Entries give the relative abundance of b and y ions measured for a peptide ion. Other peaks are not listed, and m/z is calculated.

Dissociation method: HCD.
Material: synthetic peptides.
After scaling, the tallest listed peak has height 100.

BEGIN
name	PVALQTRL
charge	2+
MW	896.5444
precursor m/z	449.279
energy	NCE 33
m/z (Th)	Relative intensity	label
132.102	2	y1
197.128	20	b2
268.166	10	b3
389.251	4	y3
517.309	14	y4
630.393	19	y5
701.430	100	y6
800.499	36	y7
END

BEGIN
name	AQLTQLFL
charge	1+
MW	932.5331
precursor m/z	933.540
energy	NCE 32
m/z (Th)	Relative intensity	label
132.102	1	y1
200.103	100	b2
279.170	14	y2
313.187	66	b3
392.254	4	y3
414.235	40	b4
520.313	4	y4
542.293	30	b5
655.377	35	b6
802.446	6	b7
END

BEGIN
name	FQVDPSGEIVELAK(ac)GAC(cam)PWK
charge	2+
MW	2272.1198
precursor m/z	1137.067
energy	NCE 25
m/z (Th)	Relative intensity	label
147.113	3	y1
276.134	86	b2
375.203	28	b3
430.245	39	y3
490.230	53	b4
587.282	4	b5
590.276	37	y4
661.313	5	y5
718.334	45	y6
731.336	4	b7
860.378	26	b8
888.440	42	y7
892.456	100	y16++
949.969	25	y17++
959.477	48	y8
973.463	24	b9
999.504	13	y18++
1072.531	48	b10
1201.603	66	y10
1300.672	60	y11
1314.658	15	b12
1385.695	12	b13
1413.756	31	y12
1542.798	4	y13
1555.800	12	b14
1599.820	15	y14
1683.859	5	b16
1783.905	63	y16
1898.932	13	y17
1998.000	5	y18
END